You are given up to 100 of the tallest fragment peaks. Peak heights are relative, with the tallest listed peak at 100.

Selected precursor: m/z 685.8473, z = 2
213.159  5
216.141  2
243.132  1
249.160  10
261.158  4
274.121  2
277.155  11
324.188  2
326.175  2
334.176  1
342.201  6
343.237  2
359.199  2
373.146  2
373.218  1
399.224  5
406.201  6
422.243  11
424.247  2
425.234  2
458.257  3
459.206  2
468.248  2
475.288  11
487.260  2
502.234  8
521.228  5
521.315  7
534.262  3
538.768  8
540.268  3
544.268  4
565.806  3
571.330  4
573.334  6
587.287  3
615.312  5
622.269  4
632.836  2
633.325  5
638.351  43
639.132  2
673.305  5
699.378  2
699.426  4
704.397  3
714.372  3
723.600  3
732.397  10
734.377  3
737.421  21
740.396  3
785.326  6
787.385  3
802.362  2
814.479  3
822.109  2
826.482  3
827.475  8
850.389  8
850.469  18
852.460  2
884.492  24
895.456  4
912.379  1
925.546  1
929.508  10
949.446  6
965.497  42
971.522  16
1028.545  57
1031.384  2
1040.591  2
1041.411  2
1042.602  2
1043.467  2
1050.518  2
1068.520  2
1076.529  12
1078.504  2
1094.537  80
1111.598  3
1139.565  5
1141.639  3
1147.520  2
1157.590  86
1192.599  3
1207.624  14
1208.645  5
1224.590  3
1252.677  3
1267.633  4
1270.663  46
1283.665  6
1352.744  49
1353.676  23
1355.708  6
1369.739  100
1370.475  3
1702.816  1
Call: YIEDK(hib)DVFQK (90%)
Mods: hydroxyisobutyrylation on K5; Chemical formula: C63H95N13O21; Calculated monoisotopic mass: 1369.6765 Da; Precursor mass error: +2.6 ppm; Cleavages seen: 7 of 9; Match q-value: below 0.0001; Protein: Cullin-1 (Cul1, Q9WTX6); Location: 455-464; Residues whose order the peaks leave open: K5-D6, F8-Q9
Fragment ions:
- a2, 249.160
- b2, 277.155
- b3, 406.201
- y3, 422.243
- b4, 521.228
- y4, 521.315
- y8-18^2, 538.768
- internal DK(hib)DV, 544.268
- b6, 850.389
- y6, 850.469
- b7, 949.446
- y7, 965.497
- y8-18, 1076.529
- b8-18, 1078.504
- y8, 1094.537
- y9, 1207.624
- b9, 1224.590

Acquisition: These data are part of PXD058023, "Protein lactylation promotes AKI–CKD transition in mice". organism=Mus musculus. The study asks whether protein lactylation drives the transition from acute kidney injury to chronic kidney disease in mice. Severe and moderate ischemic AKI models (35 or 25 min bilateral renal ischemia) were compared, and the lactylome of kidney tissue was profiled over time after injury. enzyme=trypsin. Note that the instrument was timsTOF Pro. Fragments with a clear isotope pattern were recalculated as singly charged ions.